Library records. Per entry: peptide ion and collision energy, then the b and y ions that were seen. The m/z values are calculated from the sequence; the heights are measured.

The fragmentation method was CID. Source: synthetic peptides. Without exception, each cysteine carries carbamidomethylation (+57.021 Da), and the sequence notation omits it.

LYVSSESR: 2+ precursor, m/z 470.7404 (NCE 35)
<peaks>
(175.119 5) y1
(239.616 1) y4 2+
(262.151 48) y2
(277.155 702) b2
(283.132 1) y5 2+
(332.667 30) y6 2+
(376.223 242) b3
(391.194 47) y3
(414.198 15) y7 2+
(463.255 15) b4
(478.226 109) y4
(550.287 15) b5
(565.258 648) y5
(664.326 999) y6
(679.330 20) b6
(766.362 4) b7
(827.389 48) y7
</peaks>

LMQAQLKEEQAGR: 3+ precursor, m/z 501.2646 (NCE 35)
<peaks>
(152.092 1) y3 2+
(175.119 2) y1
(216.122 2) y4 2+
(232.140 8) y2
(245.132 67) b2
(280.643 2) y5 2+
(303.178 19) y3
(345.164 4) y6 2+
(373.190 29) b3
(407.236 8) b7 2+
(409.212 46) y7 2+
(431.236 28) y4
(444.228 13) b4
(465.754 51) y8 2+
(471.758 7) b8 2+
(529.783 29) y9 2+
(536.279 23) b9 2+
(560.279 13) y5
(565.302 156) y10 2+
(572.286 14) b5
(600.308 7) b10 2+
(629.331 999) y11 2+
(635.827 6) b11 2+
(664.337 1) b12 2+
(685.370 21) b6
(689.321 25) y6
(694.851 161) y12 2+
(813.465 4) b7
(817.416 3) y7
(930.500 1) y8
(942.508 2) b8
(1058.559 1) y9
(1071.550 2) b9
(1129.596 1) y10
(1199.609 1) b10
</peaks>

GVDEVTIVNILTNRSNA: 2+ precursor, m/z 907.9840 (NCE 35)
<peaks>
(272.124 8) b3
(291.130 46) y3
(401.167 38) b4
(447.231 202) y4
(500.235 99) b5
(551.304 7) y10 2+
(561.274 315) y5
(601.283 74) b6
(658.370 10) y12 2+
(662.322 876) y6
(707.904 6) y13 2+
(714.367 233) b7
(762.923 255) b14 2+
(772.426 16) y14 2+
(775.406 661) y7
(806.439 249) b15 2+
(813.435 312) b8
(829.939 22) y15 2+
(863.460 230) b16 2+
(879.473 11) y16 2+
(888.490 137) y8
(927.478 41) b9
(1002.533 999) y9
(1040.562 367) b10
(1101.601 921) y10
(1153.646 402) b11
(1214.685 202) y11
(1254.694 186) b12
(1315.733 371) y12
(1368.737 108) b13
(1414.801 33) y13
(1524.838 291) b14
(1543.844 2) y14
(1611.870 96) b15
(1658.871 1) y15
</peaks>

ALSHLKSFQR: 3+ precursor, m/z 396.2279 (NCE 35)
<peaks>
(152.092 1) y2 2+
(175.119 5) y1
(185.128 61) b2
(205.113 1) b4 2+
(261.655 1) b5 2+
(269.143 15) y4 2+
(272.160 7) b3
(303.178 17) y2
(325.703 13) b6 2+
(333.190 11) y5 2+
(369.219 6) b7 2+
(389.732 19) y6 2+
(409.219 6) b4
(442.753 3) b8 2+
(450.246 14) y3
(458.262 67) y7 2+
(501.778 999) y8 2+
(506.782 3) b9 2+
(522.303 10) b5
(537.278 48) y4
(558.320 98) y9 2+
(650.398 14) b6
(665.373 8) y5
(737.430 1) b7
(778.457 12) y6
(915.516 1) y7
</peaks>

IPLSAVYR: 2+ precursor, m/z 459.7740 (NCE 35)
<peaks>
(175.119 4) y1
(211.144 89) b2
(254.648 2) y4 2+
(298.164 9) y5 2+
(324.228 26) b3
(338.182 16) y2
(354.706 19) y6 2+
(403.232 999) y7 2+
(411.260 14) b4
(437.251 34) y3
(482.297 8) b5
(508.288 62) y4
(581.366 6) b6
(595.320 190) y5
(708.404 203) y6
(744.429 3) b7
(805.457 102) y7
</peaks>

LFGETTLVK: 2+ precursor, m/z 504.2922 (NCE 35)
<peaks>
(147.113 5) y1
(246.181 12) y2
(261.160 247) b2
(281.184 3) y5 2+
(318.181 11) b3
(359.265 6) y3
(374.216 1) y7 2+
(447.224 285) b4
(460.313 22) y4
(548.271 7) b5
(561.361 56) y5
(649.319 3) b6
(690.403 26) y6
(747.425 999) y7
(762.403 9) b7
(861.472 31) b8
(894.493 82) y8
</peaks>

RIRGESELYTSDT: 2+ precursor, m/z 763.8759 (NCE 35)
<peaks>
(235.092 1) y2
(270.192 2) b2
(322.124 2) y3
(350.198 2) b6 2+
(414.720 28) b7 2+
(423.172 6) y4
(426.294 8) b3
(471.262 12) b8 2+
(483.315 10) b4
(552.793 32) b9 2+
(586.235 9) y5
(603.317 17) b10 2+
(612.358 20) b5
(629.283 5) y11 2+
(646.833 28) b11 2+
(699.320 8) y6
(699.390 8) b6
(704.347 999) b12 2+
(828.362 11) y7
(828.432 11) b7
(915.394 4) y8
(941.516 7) b8
(1044.437 2) y9
(1101.458 1) y10
(1104.580 2) b9
(1205.627 1) b10
(1257.559 4) y11
(1292.659 1) b11
(1370.643 4) y12
</peaks>

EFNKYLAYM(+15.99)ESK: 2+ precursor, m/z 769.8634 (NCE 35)
<peaks>
(234.145 70) y2
(277.118 32) b2
(363.187 41) y3
(372.665 10) y6 2+
(391.161 27) b3
(398.205 1) b6 2+
(429.207 3) y7 2+
(510.223 139) y4
(515.256 2) b8 2+
(519.256 82) b4
(574.786 62) y9 2+
(588.773 2) b9 2+
(631.808 198) y10 2+
(653.295 3) b10 2+
(673.286 367) y5
(682.320 146) b5
(696.811 44) b11 2+
(705.342 217) y11 2+
(744.323 587) y6
(795.404 154) b6
(857.407 665) y7
(866.441 110) b7
(1020.471 999) y8
(1029.504 97) b8
(1148.566 120) y9
(1176.539 35) b9
(1262.609 49) y10
(1305.582 120) b10
(1392.614 61) b11
(1409.677 1) y11
</peaks>

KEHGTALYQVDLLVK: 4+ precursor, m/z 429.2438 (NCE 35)
<peaks>
(132.406 1) b3 3+
(147.113 16) y1
(180.136 1) y3 2+
(185.096 10) b5 3+
(198.106 1) b3 2+
(208.775 1) b6 3+
(236.678 11) y4 2+
(246.181 38) y2
(246.470 38) b7 3+
(258.145 1) b2
(277.140 2) b5 2+
(294.192 35) y5 2+
(300.824 25) b8 3+
(312.659 2) b6 2+
(343.510 924) b9 3+
(343.726 924) y6 2+
(359.265 72) y3
(369.201 167) b7 2+
(376.533 384) b10 3+
(395.204 4) b3
(407.755 53) y7 2+
(414.875 111) b11 3+
(450.732 469) b8 2+
(452.225 55) b4
(472.349 91) y4
(486.277 2) y13 3+
(489.287 2) y8 2+
(514.762 999) b9 2+
(523.287 83) b14 3+
(529.291 9) y14 3+
(564.296 77) b10 2+
(581.348 3) y10 2+
(587.376 523) y5
(621.809 82) b11 2+
(624.310 4) b6
(660.382 1) y12 2+
(678.351 21) b12 2+
(686.445 378) y6
(734.893 66) b13 2+
(737.394 6) b7
(814.503 6) y7
(900.457 1) b8
</peaks>

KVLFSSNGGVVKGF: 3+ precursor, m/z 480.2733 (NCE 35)
<peaks>
(166.086 64) y1
(171.131 3) b3 2+
(176.105 1) y3 2+
(223.108 33) y2
(225.639 17) y4 2+
(228.171 28) b2
(275.173 51) y5 2+
(288.181 6) b5 2+
(303.684 49) y6 2+
(331.697 7) b6 2+
(332.195 62) y7 2+
(341.255 79) b3
(351.203 91) y3
(389.216 84) y8 2+
(417.229 76) b8 2+
(432.732 28) y9 2+
(445.740 71) b9 2+
(450.271 999) y4
(488.323 103) b4
(495.274 289) b10 2+
(544.809 55) b11 2+
(549.340 165) y5
(549.783 165) y11 2+
(575.355 50) b5
(606.325 132) y12 2+
(606.361 132) y6
(608.856 62) b12 2+
(637.367 541) b13 2+
(655.859 21) y13 2+
(662.387 56) b6
(663.382 97) y7
(776.430 48) b7
(777.425 34) y8
(833.452 23) b8
(864.457 3) y9
(890.473 65) b9
(989.541 7) b10
(1088.610 7) b11
</peaks>

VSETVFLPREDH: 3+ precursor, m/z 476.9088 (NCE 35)
<peaks>
(136.055 1) y2 2+
(156.077 12) y1
(187.108 141) b2
(271.104 18) y2
(278.627 2) y4 2+
(316.150 15) b3
(327.154 42) y5 2+
(383.696 107) y6 2+
(400.146 5) y3
(417.198 37) b4
(457.230 377) y7 2+
(506.764 207) y8 2+
(515.290 1) b9 2+
(516.266 44) b5
(556.247 4) y4
(557.288 369) y9 2+
(579.811 6) b10 2+
(621.809 999) y10 2+
(637.325 7) b11 2+
(653.300 81) y5
(663.335 10) b6
(665.325 753) y11 2+
(766.384 21) y6
(776.419 4) b7
(913.453 29) y7
(1012.521 2) y8
(1113.569 1) y9
(1158.615 1) b10
</peaks>

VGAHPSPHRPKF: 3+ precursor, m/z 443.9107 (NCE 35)
<peaks>
(157.097 56) b2
(166.086 52) y1
(183.100 21) b4 2+
(228.134 23) b3
(274.171 12) y4 2+
(275.143 28) b6 2+
(294.181 20) y2
(323.669 6) b7 2+
(342.701 30) y5 2+
(365.193 210) b4
(391.227 403) y6 2+
(391.234 403) y3
(392.198 197) b8 2+
(434.743 162) y7 2+
(462.246 10) b5
(470.249 99) b9 2+
(483.269 789) y8 2+
(518.775 3) b10 2+
(547.335 72) y4
(549.278 45) b6
(551.799 332) y9 2+
(582.823 324) b11 2+
(587.317 192) y10 2+
(615.828 999) y11 2+
(646.331 9) b7
(684.394 42) y5
(781.447 67) y6
(783.390 18) b8
(868.479 20) y7
(939.491 9) b9
(965.532 61) y8
(1102.590 1) y9
</peaks>